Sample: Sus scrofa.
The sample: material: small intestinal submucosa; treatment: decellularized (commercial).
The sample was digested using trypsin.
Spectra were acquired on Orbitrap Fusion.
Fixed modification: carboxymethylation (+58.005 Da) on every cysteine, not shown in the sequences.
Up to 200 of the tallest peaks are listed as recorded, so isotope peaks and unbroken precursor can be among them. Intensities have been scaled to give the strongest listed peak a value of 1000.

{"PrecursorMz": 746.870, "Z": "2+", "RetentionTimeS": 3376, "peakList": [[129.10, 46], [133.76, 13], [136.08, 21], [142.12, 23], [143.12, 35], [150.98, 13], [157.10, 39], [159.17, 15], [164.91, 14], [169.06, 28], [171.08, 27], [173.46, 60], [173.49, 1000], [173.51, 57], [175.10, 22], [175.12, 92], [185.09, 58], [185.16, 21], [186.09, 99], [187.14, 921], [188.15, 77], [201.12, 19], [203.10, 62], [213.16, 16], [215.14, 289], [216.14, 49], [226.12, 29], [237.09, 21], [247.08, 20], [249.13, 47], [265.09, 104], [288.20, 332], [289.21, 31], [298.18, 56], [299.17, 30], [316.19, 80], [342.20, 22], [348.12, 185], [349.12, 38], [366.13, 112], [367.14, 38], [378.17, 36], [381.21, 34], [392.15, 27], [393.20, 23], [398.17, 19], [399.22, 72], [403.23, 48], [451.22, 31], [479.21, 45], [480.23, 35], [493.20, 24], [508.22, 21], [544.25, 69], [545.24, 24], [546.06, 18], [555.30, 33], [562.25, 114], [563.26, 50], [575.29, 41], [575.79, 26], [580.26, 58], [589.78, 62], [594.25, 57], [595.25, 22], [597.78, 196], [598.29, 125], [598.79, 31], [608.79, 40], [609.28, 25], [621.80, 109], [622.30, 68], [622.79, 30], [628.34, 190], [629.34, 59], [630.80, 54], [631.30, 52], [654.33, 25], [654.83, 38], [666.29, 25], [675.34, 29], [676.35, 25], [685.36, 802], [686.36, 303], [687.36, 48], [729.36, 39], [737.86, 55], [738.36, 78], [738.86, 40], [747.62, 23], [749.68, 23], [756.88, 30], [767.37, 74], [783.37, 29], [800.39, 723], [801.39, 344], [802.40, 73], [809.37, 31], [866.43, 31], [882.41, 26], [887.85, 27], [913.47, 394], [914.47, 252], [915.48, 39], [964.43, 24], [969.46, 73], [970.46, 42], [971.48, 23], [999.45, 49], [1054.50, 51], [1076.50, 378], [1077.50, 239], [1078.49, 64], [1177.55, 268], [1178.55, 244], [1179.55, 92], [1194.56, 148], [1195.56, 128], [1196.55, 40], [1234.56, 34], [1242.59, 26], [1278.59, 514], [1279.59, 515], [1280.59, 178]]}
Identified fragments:
mz,ion
175.12,y1
288.20,y2
403.23,y3
628.34,y5
685.36,y6
800.39,y7
913.47,y8
1076.50,y9
1177.55,y10
1278.59,y11
215.14,b2
316.19,b3
580.26,b5
783.37,y7-17
630.80,y11-18^2+
298.18,b3-18
399.22,b4-18
562.25,b5-18
675.34,b6-18
187.14,a2
737.86,precursor-18^2+
185.09,internal TT-18
203.10,internal TT
226.12,internal PQ
237.09,internal TM[Dioxidation]-28
247.08,internal TM[Dioxidation]-18
265.09,internal TM[Dioxidation]
348.12,internal TTM[Dioxidation]-18
366.13,internal TTM[Dioxidation]
378.17,internal TM[Dioxidation]I
392.15,internal M[Dioxidation]ID
398.17,internal DGPQ
479.21,internal ITTM[Dioxidation]
493.20,internal TM[Dioxidation]ID
188.15,a2 M+1
216.14,b2 M+1
289.21,y2 M+1
349.12,internal TTM[Dioxidation]-18 M+1
367.14,internal TTM[Dioxidation] M+1
563.26,b5-18 M+1
629.34,y5 M+1
631.30,y11-18^2+ M+1
686.36,y6 M+1
687.36,y6 M+2
738.36,precursor-18^2+ M+1
738.86,precursor-18^2+ M+2
801.39,y7 M+1
802.40,y7 M+2
914.47,y8 M+1
915.48,y8 M+2
1077.50,y9 M+1
1178.55,y10 M+1
1179.55,y10 M+2
1279.59,y11 M+1
1280.59,y11 M+2
Top hit: TITTM[Dioxidation]IDGPQDLR
Posterior probability: 0.90
Bonds covered: 10 of 12
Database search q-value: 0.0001
Neutral mass: 1491.725 Da